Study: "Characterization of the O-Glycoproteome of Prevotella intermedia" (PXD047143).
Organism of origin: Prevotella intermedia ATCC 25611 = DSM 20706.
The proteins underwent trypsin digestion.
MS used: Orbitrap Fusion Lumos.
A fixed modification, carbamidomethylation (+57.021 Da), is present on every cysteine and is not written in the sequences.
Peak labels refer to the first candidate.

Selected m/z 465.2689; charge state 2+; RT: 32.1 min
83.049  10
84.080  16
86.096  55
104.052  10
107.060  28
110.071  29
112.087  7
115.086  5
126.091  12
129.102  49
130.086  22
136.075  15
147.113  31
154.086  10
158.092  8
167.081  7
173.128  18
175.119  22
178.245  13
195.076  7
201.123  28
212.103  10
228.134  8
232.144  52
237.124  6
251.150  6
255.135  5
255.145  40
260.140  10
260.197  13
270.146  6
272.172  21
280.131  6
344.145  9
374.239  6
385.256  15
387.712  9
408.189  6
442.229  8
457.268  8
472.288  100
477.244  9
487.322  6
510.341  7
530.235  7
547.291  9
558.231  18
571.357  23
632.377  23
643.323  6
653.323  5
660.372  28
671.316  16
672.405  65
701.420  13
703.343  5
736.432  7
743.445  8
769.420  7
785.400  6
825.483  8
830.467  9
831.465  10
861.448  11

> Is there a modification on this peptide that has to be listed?
No modification to report.

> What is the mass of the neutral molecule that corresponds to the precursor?
It comes to 928.523 Da, via (m/z − 1.00728) × 2.

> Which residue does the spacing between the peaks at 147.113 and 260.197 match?
The residue mass of leucine or isoleucine (L/I) is 113.084, which matches the gap of 113.084.

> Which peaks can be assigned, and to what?
147.113 -> y(1) +K, 260.197 -> y(2) +I, 374.239 -> y(3) +N, 487.322 -> y(4) +L, 701.420 -> y(6) +DV, 830.467 -> y(7) +E, 344.145 -> b(3) +VED, 129.102 -> y(1)-H2O, 130.086 -> y(1)-NH3, 201.123 -> a(2), 84.080 -> K-NH3 immonium, 86.096 -> L/I immonium

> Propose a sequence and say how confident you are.
VEDVLNIK
Probability: 0.99